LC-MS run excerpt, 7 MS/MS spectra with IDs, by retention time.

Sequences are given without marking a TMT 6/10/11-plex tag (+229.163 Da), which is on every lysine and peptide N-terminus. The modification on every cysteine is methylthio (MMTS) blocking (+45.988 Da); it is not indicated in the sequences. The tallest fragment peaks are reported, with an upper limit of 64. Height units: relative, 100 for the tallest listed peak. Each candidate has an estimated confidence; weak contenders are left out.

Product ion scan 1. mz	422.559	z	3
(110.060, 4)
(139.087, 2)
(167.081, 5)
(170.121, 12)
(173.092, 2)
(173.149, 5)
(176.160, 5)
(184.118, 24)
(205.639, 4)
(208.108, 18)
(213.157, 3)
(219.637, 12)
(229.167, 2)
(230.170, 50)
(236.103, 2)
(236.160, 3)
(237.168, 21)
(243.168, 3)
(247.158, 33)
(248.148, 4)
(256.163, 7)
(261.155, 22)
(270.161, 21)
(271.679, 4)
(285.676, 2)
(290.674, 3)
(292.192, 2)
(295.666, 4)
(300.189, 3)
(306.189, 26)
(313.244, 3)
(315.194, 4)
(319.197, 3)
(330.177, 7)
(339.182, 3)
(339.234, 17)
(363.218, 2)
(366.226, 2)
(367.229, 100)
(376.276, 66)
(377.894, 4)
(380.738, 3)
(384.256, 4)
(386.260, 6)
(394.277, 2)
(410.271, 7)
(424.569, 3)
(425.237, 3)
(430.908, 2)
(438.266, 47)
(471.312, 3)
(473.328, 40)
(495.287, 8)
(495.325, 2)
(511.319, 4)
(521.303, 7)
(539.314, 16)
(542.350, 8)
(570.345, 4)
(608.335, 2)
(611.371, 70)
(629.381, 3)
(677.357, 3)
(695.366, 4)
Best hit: HATSS(+79.97)PK (prob. 0.98)
PTMs: phosphorylation on S5 | Bond coverage: 5 of 6 | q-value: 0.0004 | Species: Mus musculus
Labelled peaks: 173.092 [int. AT], 184.118 [b1 2+], 219.637 [b2 2+], 230.170 [cleaved tag], 237.168 [y2 2+], 261.155 [b3-H2O 2+], 270.161 [b3 2+], 271.679 [y3-H3PO4 2+], 315.194 [y4-H3PO4 2+], 339.234 [a1], 367.229 [b1], 376.276 [y1], 410.271 [a2], 438.266 [b2], 473.328 [y2], 511.319 [a3], 521.303 [b3-H2O], 539.314 [b3], 542.350 [y3-H3PO4], 608.335 [b4-H2O], 629.381 [y4-H3PO4], 695.366 [b5-H3PO4]

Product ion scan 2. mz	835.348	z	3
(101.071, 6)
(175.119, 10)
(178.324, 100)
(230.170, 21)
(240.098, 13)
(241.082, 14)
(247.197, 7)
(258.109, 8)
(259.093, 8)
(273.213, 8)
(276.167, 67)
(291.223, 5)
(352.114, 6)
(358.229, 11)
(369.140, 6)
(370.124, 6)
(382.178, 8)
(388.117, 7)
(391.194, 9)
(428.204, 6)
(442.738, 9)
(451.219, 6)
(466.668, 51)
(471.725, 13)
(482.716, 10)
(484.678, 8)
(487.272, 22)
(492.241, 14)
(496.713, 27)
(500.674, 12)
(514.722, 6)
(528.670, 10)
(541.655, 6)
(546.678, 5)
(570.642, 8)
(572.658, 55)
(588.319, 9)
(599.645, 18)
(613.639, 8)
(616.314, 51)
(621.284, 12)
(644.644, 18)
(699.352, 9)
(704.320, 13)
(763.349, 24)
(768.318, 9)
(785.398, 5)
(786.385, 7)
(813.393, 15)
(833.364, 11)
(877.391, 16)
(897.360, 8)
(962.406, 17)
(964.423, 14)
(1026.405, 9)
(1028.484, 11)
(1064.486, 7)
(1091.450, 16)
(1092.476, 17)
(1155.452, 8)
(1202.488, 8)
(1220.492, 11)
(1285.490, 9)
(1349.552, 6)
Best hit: QEEM(+15.99)NSQQEEEEM(+15.99)ETDTR (prob. 0.99)
PTMs: oxidation on M4 and oxidation on M13 | Bond coverage: 16 of 17 | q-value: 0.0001 | Species: Mus musculus
Labelled peaks: 101.071 [imm. Q], 175.119 [y1], 230.170 [cleaved tag], 276.167 [y2], 358.229 [b1], 391.194 [y3], 487.272 [b2], 492.241 [y4], 588.319 [a3], 616.314 [b3], 621.284 [y5], 699.352 [b4-CH4SO], 704.320 [y6-CH4SO], 763.349 [b4], 768.318 [y6], 813.393 [b5-CH4SO], 833.364 [y7-CH4SO], 877.391 [b5], 897.360 [y7], 962.406 [y8-CH4SO], 964.423 [b6], 1026.405 [y8], 1028.484 [b7-CH4SO], 1064.486 [a7], 1091.450 [y9-CH4SO], 1092.476 [b7], 1155.452 [y9], 1220.492 [y10-CH4SO]

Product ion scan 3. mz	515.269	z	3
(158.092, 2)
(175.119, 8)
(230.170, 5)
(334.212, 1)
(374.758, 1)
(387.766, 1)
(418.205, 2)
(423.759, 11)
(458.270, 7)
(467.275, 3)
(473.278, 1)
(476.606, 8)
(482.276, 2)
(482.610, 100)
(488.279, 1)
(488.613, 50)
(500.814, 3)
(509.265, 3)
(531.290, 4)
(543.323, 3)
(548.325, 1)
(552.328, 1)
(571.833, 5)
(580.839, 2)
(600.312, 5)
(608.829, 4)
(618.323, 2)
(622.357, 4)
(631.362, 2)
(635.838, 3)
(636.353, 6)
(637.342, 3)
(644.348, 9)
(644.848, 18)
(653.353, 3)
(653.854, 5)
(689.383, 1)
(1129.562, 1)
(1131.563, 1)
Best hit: GSKDS(+79.97)LGGER (prob. 0.90); else GS(+79.97)KDSLGGER (prob. 0.05)
The fragments leave the site open.
PTMs: phosphorylation on S5 | Bond coverage: 4 of 9 | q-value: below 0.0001 | Species: Mus musculus
Labelled peaks (best match): 158.092 [y1-NH3], 175.119 [y1], 230.170 [cleaved tag], 418.205 [y4], 423.759 [b4 2+], 458.270 [b5-H3PO4 2+], 482.610 [prec-H3PO4 3+], 509.265 [prec-H2O 3+], 531.290 [y5], 543.323 [b7-H3PO4 2+], 571.833 [b8-H3PO4 2+], 600.312 [y6-H3PO4], 636.353 [b9-H3PO4 2+]

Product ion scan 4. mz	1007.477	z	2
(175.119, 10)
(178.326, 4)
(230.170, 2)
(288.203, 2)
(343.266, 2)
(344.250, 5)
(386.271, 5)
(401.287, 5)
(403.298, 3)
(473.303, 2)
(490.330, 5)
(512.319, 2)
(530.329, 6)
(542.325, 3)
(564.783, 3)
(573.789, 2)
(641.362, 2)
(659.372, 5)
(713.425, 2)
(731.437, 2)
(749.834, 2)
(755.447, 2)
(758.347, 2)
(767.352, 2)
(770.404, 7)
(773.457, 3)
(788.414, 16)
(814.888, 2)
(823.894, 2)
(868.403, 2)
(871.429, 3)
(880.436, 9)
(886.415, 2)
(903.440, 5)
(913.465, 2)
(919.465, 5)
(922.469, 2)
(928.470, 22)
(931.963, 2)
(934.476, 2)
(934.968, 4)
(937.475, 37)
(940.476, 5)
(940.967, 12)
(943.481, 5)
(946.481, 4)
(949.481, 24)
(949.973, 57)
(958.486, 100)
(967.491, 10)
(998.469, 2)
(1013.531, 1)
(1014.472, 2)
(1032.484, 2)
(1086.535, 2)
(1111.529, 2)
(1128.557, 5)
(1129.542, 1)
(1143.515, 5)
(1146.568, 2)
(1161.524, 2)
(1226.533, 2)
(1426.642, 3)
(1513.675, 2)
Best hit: RSS(+79.97)GREEDEEELLR (prob. 0.90); else RS(+79.97)SGREEDEEELLR (prob. 0.05)
The fragments leave the site open.
PTMs: phosphorylation on S3 | Bond coverage: 11 of 13 | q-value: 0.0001 | Species: Mus musculus
Labelled peaks (best match): 175.119 [y1], 230.170 [cleaved tag], 288.203 [y2], 386.271 [b1], 401.287 [y3], 473.303 [b2], 512.319 [y4-H2O], 530.329 [y4], 542.325 [b3-H3PO4], 564.783 [b8-H3PO4 2+], 641.362 [y5-H2O], 659.372 [y5], 755.447 [b5-H3PO4], 758.347 [b11-H3PO4 2+], 770.404 [y6-H2O], 788.414 [y6], 814.888 [b12-H3PO4 2+], 871.429 [b13-H3PO4 2+], 886.415 [y7-NH3], 903.440 [y7], 958.486 [prec-H3PO4 2+], 998.469 [prec-H2O 2+], 1013.531 [b7-H3PO4], 1014.472 [y8-H2O], 1032.484 [y8], 1128.557 [b8-H3PO4], 1143.515 [y9-H2O], 1161.524 [y9], 1226.533 [b8]

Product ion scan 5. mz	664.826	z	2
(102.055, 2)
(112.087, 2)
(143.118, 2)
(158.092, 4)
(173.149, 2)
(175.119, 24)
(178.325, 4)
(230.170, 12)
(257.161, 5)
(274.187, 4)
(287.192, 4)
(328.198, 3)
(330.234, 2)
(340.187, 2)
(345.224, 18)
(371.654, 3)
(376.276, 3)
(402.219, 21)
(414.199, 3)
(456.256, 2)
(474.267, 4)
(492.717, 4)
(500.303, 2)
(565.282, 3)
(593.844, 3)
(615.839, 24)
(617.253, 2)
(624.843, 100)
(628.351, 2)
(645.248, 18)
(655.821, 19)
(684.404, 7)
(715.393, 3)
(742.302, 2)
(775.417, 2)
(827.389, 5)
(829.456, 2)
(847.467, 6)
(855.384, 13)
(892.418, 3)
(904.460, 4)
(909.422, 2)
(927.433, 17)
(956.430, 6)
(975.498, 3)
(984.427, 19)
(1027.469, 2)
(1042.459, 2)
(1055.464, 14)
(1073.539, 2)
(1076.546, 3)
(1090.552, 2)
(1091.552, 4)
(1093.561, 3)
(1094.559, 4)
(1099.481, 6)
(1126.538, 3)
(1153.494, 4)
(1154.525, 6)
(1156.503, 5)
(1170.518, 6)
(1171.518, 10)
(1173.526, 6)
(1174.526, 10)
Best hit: GDY(+79.97)PLEAVR (prob. 0.99)
PTMs: phosphorylation on Y3 | Bond coverage: 8 of 8 | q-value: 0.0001 | Species: Mus musculus
Labelled peaks: 102.055 [imm. E], 112.087 [imm. R-NH3], 158.092 [y1-NH3], 175.119 [y1], 230.170 [cleaved tag], 257.161 [y2-NH3], 274.187 [y2], 287.192 [b1], 328.198 [y3-NH3], 340.187 [int. PLE], 345.224 [y3], 402.219 [b2], 456.256 [y4-H2O], 474.267 [y4], 615.839 [prec-H3PO4 2+], 617.253 [a3], 645.248 [b3], 655.821 [prec-H2O 2+], 684.404 [y6], 742.302 [b4], 827.389 [a5], 855.384 [b5], 909.422 [y7-H2O], 927.433 [y7], 956.430 [a6], 984.427 [b6], 1027.469 [a7], 1042.459 [y8], 1055.464 [b7], 1126.538 [a8], 1154.525 [b8]

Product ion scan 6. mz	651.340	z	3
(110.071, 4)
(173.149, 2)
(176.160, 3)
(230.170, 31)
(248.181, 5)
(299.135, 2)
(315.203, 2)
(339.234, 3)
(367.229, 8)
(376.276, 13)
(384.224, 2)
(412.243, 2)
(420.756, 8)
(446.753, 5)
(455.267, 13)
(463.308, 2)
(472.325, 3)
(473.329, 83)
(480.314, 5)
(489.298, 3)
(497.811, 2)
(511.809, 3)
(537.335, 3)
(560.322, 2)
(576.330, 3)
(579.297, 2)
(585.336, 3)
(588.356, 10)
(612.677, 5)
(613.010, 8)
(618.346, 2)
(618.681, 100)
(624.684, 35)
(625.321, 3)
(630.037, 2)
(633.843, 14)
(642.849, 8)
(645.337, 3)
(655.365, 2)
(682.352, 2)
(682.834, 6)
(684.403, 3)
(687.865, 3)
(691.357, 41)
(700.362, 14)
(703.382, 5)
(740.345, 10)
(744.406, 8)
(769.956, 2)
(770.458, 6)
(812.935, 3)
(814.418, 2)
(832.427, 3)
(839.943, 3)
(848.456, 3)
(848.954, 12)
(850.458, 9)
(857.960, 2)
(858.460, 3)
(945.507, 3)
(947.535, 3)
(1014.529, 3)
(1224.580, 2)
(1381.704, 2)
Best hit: HIGFRS(+79.97)LEDDPK (prob. 0.99)
PTMs: phosphorylation on S6 | Bond coverage: 11 of 11 | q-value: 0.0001 | Species: Mus musculus
Labelled peaks: 110.071 [imm. H], 230.170 [cleaved tag], 339.234 [a1], 367.229 [b1], 376.276 [y1], 412.243 [b5-NH3 2+], 420.756 [b5 2+], 455.267 [b6-H3PO4 2+], 473.329 [y2], 480.314 [b2], 511.809 [b7-H3PO4 2+], 537.335 [b3], 576.330 [b8-H3PO4 2+], 588.356 [y3], 618.681 [prec-H3PO4 3+], 625.321 [b8 2+], 633.843 [b9-H3PO4 2+], 645.337 [prec-H2O 3+], 682.834 [b9 2+], 684.403 [b4], 687.865 [y10-H3PO4 2+], 691.357 [b10-H3PO4 2+], 703.382 [y4], 740.345 [b10 2+], 744.406 [y11-H3PO4 2+], 814.418 [y5-H2O], 832.427 [y5], 945.507 [y6], 1014.529 [y7-H3PO4], 1381.704 [b10-H3PO4]

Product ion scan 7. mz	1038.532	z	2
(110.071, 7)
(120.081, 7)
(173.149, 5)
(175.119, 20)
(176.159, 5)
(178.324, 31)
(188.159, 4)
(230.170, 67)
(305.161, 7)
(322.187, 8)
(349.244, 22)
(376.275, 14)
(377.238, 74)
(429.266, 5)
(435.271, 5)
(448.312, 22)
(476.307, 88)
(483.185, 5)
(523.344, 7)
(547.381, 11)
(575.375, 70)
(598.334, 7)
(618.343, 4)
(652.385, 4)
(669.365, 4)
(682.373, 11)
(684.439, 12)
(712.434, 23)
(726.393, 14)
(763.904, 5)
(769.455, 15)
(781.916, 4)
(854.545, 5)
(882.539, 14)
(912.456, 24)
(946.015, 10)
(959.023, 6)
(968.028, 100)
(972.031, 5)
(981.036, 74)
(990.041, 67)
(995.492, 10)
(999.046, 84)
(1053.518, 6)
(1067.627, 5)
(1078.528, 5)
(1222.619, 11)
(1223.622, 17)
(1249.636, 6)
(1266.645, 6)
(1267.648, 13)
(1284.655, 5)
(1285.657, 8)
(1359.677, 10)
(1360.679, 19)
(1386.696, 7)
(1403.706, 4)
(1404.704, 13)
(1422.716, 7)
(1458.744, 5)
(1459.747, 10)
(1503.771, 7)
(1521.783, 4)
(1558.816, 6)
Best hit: FVVHGLTT(+79.97)GEQYIFR (prob. 0.95)
PTMs: phosphorylation on T8 | Bond coverage: 12 of 14 | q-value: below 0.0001 | Species: Mus musculus
Labelled peaks: 110.071 [imm. H], 120.081 [imm. F], 175.119 [y1], 230.170 [cleaved tag], 305.161 [y2-NH3], 322.187 [y2], 349.244 [a1], 377.238 [b1], 435.271 [y3], 448.312 [a2], 476.307 [b2], 547.381 [a3], 575.375 [b3], 598.334 [y4], 684.439 [a4], 712.434 [b4], 726.393 [y5], 769.455 [b5], 854.545 [a6], 882.539 [b6], 912.456 [y7], 995.492 [y8-H3PO4], 1266.645 [y11-H3PO4], 1403.706 [y12-H3PO4]

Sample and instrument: Sample species: Mus musculus. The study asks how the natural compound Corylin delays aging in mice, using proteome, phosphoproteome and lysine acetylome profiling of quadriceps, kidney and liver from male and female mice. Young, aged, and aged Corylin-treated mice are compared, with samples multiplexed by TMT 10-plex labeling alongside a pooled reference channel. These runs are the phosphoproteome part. Experimental condition: strain: C57BL/6J; material: quadriceps muscle; extract: TiO2 phosphopeptide enrichment (acetyl-lysine flow-through); sex: male; mixed groups: young, aged, aged + Corylin, pooled reference. The digestion used trypsin. Spectrometer: Orbitrap Fusion Lumos.